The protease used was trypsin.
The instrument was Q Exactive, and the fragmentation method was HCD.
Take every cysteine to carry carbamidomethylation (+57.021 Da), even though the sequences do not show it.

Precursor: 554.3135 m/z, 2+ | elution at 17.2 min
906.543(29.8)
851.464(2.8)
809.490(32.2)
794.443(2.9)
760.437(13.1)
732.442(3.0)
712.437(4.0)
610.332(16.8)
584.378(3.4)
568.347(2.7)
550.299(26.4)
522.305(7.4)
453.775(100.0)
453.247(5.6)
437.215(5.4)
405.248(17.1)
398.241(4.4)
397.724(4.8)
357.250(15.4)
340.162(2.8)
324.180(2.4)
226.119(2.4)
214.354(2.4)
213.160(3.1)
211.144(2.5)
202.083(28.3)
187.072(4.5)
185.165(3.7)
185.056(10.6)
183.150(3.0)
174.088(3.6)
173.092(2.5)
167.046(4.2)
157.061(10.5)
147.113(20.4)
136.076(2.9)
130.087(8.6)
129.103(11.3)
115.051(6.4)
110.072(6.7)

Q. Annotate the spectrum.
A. y1-H2O+ = 129.10; y1-NH3+ = 130.09; y1+ = 147.11; a2+ = 174.09; internal-IP-CO = 183.15; b2-NH3+ = 185.06; b2+ = 202.08; internal-IP = 211.14; internal-PQ = 226.12; internal-PQN = 340.16; y3+ = 357.25; y7++ = 405.25; internal-NPPQ = 437.22; internal-PQNI = 453.25; y8++ = 453.78; internal-PPQNI = 550.30; y5+ = 584.38; y6+ = 712.44; y7+ = 809.49; y8+ = 906.54

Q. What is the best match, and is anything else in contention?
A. SNPPQNIPIK (prob. 99%)

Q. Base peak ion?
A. Ion y8++ is the peak at m/z 453.775: the last 8 residues (PPQNIPIK), charge 2+.